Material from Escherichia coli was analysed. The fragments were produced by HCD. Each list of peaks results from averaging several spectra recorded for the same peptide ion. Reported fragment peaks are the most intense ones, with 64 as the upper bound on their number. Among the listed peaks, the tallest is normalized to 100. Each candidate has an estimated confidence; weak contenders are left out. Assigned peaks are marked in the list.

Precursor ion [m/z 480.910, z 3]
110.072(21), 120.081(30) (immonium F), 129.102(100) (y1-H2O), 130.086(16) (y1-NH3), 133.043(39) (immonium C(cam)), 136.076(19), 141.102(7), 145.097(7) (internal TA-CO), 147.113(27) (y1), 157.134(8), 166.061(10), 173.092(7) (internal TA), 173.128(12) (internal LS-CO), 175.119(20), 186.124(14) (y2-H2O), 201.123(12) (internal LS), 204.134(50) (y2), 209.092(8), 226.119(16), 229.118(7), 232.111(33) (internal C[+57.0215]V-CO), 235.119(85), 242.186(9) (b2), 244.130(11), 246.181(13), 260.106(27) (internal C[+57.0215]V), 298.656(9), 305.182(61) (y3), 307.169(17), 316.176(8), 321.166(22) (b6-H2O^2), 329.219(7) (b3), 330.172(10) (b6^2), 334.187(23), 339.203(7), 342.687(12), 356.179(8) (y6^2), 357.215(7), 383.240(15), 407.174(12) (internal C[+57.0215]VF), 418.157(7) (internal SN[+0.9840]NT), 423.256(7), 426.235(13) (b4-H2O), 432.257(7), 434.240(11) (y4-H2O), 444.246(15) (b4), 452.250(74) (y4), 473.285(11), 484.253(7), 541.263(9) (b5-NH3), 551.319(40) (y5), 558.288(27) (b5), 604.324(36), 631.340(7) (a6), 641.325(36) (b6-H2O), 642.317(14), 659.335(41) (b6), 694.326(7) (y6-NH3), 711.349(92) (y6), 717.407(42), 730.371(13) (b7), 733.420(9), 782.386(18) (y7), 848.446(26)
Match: KLSN[+0.9840]NTAC[+57.0215]VFTGK (prob. 0.95)
Modified residues: deamidation on N4 and carbamidomethylation on C8
Molecular formula: C61H101N17O21S
Calculated mass: 1439.7079 Da
Share of listed intensity explained: 65%
Cleavages seen: 11 of 12
Protein: NADP-specific glutamate dehydrogenase (gdhA, P00370)
Position in protein: 185-197
Order taken from the database: K1-L2